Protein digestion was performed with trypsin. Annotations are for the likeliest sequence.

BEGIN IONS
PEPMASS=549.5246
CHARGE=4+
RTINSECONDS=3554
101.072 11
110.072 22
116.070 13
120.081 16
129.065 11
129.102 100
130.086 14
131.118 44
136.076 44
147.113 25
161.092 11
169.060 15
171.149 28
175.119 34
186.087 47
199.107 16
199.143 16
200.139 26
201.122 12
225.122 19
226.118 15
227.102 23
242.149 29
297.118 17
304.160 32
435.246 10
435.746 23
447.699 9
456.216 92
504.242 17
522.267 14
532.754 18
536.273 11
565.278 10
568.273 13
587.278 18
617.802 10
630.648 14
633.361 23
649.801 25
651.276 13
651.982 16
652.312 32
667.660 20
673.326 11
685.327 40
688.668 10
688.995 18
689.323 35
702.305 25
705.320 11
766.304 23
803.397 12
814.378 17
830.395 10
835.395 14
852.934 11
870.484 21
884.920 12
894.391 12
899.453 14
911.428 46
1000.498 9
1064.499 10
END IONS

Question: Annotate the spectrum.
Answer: [(101.07, "immonium Q"), (136.08, "immonium Y"), (175.12, "y1"), (225.12, "b2-NH3"), (242.15, "b2"), (304.16, "y2"), (447.70, "y7 2+"), (504.24, "y4"), (522.27, "b9-NH3 2+"), (532.75, "y9 2+"), (536.27, "y10-CH4SO 2+"), (568.27, "y10 2+"), (587.28, "y5-CH4SO"), (617.80, "y11-CH4SO 2+"), (649.80, "y11 2+"), (651.28, "y5"), (651.98, "y17 3+"), (652.31, "y17 3+ iso1"), (702.31, "y6-CH4SO"), (705.32, "y12-NH3 2+"), (766.30, "y6"), (803.40, "y14-CH4SO 2+"), (830.40, "y7-CH4SO"), (835.40, "y14 2+"), (852.93, "y15-CH4SO 2+"), (884.92, "y15 2+"), (894.39, "y7"), (1000.50, "y9-CH4SO"), (1064.50, "y9")]

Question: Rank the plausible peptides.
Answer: LQGQVDKQYAGLKDM[Oxidation]AEER [confident]

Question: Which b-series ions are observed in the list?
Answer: b2.